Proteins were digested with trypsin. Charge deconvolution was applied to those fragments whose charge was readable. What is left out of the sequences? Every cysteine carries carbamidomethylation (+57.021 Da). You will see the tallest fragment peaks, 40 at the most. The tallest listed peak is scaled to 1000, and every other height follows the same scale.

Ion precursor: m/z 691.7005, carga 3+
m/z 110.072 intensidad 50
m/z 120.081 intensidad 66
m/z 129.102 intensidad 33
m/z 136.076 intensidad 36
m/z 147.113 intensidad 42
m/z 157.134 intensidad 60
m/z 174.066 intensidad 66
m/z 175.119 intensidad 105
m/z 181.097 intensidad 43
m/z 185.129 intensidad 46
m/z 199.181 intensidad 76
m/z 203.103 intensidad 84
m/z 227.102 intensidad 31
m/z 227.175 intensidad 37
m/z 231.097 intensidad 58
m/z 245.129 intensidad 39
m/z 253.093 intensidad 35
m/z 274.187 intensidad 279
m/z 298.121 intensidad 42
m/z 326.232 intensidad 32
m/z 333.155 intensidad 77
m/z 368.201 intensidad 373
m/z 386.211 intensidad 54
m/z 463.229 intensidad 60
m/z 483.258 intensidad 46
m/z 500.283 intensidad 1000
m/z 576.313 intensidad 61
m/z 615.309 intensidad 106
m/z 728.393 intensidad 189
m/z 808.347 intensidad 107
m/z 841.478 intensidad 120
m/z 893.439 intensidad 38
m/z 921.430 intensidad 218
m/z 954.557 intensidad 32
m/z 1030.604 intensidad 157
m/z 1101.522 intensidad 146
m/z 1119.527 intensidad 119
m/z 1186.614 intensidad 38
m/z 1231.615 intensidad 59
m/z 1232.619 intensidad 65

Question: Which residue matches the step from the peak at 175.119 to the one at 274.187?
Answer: The gap comes to 99.068. The residue that fits is valine (V), residue mass 99.068.

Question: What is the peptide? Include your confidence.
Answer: TEDPLHDLPTLLLDPEVR
Estimated confidence: 0.99

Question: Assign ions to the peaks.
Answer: 175.119: y1, 274.187: y2, 500.283: y4, 615.309: y5, 728.393: y6, 841.478: y7, 954.557: y8, 231.097: b2, 808.347: b7, 921.430: b8, 1119.527: b10, 1232.619: b11, 483.258: y4-NH3, 1101.522: b10-H2O, 203.103: a2, 893.439: a8, 199.181: internal-LL-CO, 227.102: internal-PE, 227.175: internal-LL, 253.093: internal-HD, 463.229: internal-DPLH, 576.313: internal-PLHDL, 110.072: imm(H)

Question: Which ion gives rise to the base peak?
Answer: Identity of m/z 500.283: y4 - the last 4 residues (PEVR), charge 1+.

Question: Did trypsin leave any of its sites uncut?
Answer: No.

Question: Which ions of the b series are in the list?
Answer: b2, b7, b8, b10 and b11.

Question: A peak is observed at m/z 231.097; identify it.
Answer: m/z 231.097 is b2: the first 2 residues (TE), charge 1+.